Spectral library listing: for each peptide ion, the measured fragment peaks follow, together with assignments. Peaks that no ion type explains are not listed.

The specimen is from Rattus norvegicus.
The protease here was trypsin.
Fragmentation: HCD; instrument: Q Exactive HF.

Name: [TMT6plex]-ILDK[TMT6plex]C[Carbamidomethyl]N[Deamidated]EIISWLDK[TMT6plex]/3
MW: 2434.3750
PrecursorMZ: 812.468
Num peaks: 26
159.092 8 imm(W)
230.171 50 cleaved tag
243.135 9 internal EI
315.262 11 a1
343.254 24 b1
376.276 100 y1
491.304 30 y2
571.370 29 b3
602.344 48 b6^2
604.388 29 y3
666.868 40 b7^2
723.408 50 b8^2
779.951 39 b9^2
790.462 24 y4
806.459 13 precursor-H2O^3
814.463 11 b10-H2O^2
823.470 15 b10^2
877.503 42 y5
916.512 9 b11^2
933.022 12 y11^2
933.521 16 y11^2 M+1
990.586 23 y6
1030.565 18 b13^2
1047.076 9 y13^2
1047.576 12 y13^2 M+1
1232.718 16 y8
P(correct): 99%

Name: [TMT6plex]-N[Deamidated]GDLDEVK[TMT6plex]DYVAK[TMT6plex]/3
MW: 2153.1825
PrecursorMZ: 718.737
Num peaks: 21
102.056 5 imm(E)
136.076 8 imm(Y)
230.171 56 cleaved tag
345.198 100 b1
376.276 33 y1
447.315 18 y2
517.245 22 b3
546.383 9 y3
591.371 8 y6^2
640.906 12 y7^2
665.867 9 b8^2
705.426 43 y8^2
709.446 31 y4
712.736 9 precursor-H2O^3
723.383 36 b9^2
745.356 27 b5
804.918 6 b10^2
819.482 19 y10^2
824.472 12 y5
889.967 6 b12^2
905.506 63 y12^2
P(correct): 99%

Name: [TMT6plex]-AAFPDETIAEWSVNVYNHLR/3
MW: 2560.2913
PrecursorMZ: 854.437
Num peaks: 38
102.055 18 imm(E)
120.081 12 imm(F)
136.076 10 imm(Y)
159.092 93 imm(W)
175.119 24 y1
185.129 8 internal IA
201.087 19 internal AE
213.087 19 internal PD
230.170 21 cleaved tag
288.203 13 y2
301.208 8 b1
342.129 13 internal PDE
372.245 17 b2
425.264 12 y3
491.319 9 a3
519.313 99 b3
539.305 22 y4
644.337 9 y10^2
702.369 51 y5
731.396 55 b5
801.437 27 y6
860.436 51 b6
898.458 8 y7-NH3
915.481 69 y7
943.473 60 b7-H2O
961.484 100 b7
1014.550 40 y8
1074.572 31 b8
1083.578 7 y9-H2O
1101.583 91 y9
1145.609 24 b9
1270.635 8 y10-NH3
1274.648 45 b10
1287.660 52 y10
1399.682 7 y11-NH3
1400.688 10 y11-NH3 M+1
1416.703 28 y11
1487.748 32 y12
P(correct): 99%